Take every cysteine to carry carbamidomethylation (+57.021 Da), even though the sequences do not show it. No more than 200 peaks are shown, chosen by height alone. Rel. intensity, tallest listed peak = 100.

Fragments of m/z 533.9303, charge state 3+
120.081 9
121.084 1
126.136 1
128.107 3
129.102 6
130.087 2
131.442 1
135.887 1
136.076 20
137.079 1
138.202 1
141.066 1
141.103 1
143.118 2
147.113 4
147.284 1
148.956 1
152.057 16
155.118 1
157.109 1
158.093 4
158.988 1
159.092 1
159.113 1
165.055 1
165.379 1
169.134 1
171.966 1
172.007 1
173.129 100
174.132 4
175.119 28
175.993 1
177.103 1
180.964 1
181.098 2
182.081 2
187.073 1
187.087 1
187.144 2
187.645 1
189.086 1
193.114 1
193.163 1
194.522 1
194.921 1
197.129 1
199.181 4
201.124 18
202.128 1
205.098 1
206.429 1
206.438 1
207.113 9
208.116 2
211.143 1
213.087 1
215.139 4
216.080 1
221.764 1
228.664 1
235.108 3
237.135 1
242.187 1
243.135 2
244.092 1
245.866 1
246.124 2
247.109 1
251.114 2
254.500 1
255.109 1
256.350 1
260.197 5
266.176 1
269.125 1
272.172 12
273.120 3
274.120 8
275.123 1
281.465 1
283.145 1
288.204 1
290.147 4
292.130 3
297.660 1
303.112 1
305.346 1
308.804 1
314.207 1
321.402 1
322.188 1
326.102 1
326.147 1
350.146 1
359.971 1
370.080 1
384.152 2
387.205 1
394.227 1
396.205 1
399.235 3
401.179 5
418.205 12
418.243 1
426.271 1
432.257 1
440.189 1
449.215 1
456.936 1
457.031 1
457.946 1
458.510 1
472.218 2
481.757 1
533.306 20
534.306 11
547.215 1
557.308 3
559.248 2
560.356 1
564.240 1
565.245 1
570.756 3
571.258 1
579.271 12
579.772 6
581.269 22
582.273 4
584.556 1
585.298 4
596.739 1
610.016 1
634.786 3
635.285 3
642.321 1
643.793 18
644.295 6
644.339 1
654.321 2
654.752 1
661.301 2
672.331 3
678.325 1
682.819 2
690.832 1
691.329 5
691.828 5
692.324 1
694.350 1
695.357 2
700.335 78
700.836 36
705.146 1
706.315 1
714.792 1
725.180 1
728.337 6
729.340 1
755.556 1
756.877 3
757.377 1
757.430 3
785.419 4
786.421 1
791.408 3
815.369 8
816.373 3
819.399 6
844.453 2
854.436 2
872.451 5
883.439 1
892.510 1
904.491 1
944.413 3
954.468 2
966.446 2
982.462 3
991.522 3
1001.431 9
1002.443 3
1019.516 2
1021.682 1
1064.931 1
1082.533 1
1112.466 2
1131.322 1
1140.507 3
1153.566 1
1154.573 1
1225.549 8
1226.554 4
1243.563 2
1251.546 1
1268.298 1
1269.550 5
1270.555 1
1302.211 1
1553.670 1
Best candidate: SLIERGESFYQDR, probability 0.99
PTMs: none; Intensity explained: 67%; Cleavages seen: 12 of 12; Source protein: Arginine--tRNA ligase, cytoplasmic (RARS1, P54136); Neutral mass: 1598.769 Da; Residues whose order the peaks leave open: none
What each peak is: 173.129 -> a2 | 700.335 -> y11^2 | 700.836 -> y11^2+i | 175.119 -> y1 | 581.269 -> y4 | 136.076 -> Imm-Y | 643.793 -> y10^2 | 201.124 -> b2 | 579.271 -> y9^2 | 418.205 -> y3 | 207.113 -> int SF-CO | 1001.431 -> y8 | 120.081 -> Imm-F | 815.369 -> y6 | 644.295 -> y10^2+i | 579.772 -> y9^2+i | 728.337 -> y5 | 872.451 -> b8 | 1269.550 -> y10-NH3 | 691.329 -> y11-H2O^2 | 401.179 -> y3-NH3 | 691.828 -> y11-H2O^2+i | 785.419 -> b7 | 215.139 -> int IE-CO | 158.093 -> y1-NH3 | 582.273 -> y4+i | 174.132 -> a2+i | 290.147 -> y2 | 1002.443 -> y8+i | 756.877 -> y12^2 | 399.235 -> int IER | 634.786 -> y10-H2O^2 | 816.373 -> y6+i | 570.756 -> y9-NH3^2 | 635.285 -> y10-H2O^2+i | 1140.507 -> y9-NH3 | 292.130 -> int YQ | 944.413 -> y7 | 991.522 -> a9 | 235.108 -> int SF | 273.120 -> y2-NH3 | 844.453 -> a8 | 854.436 -> b8-H2O | 243.135 -> int IE | 472.218 -> int ERGE | 208.116 -> int SF-CO+i | 1019.516 -> b9 | 757.377 -> y12^2+i | 202.128 -> b2+i | 564.240 -> y4-NH3 | 121.084 -> Imm-F+i | 692.324 -> y11-H2O^2+2i | 571.258 -> y9-NH3^2+i | 137.079 -> Imm-Y+i | 1270.555 -> y10-NH3+i | 314.207 -> b3 | 157.109 -> y1-H2O | 786.421 -> b7+i | 565.245 -> y4-NH3+i | 729.340 -> y5+i | 187.073 -> int GE | 244.092 -> int QD

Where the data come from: Sample: Homo sapiens. Sample details: clinical group: histologically normal; time: fetal; material: liver; extract: basic reversed-phase peptide fractionation; method: basic reversed-phase fractionation, LTQ Orbitrap Elite; fraction: 17. Fragmentation used: HCD.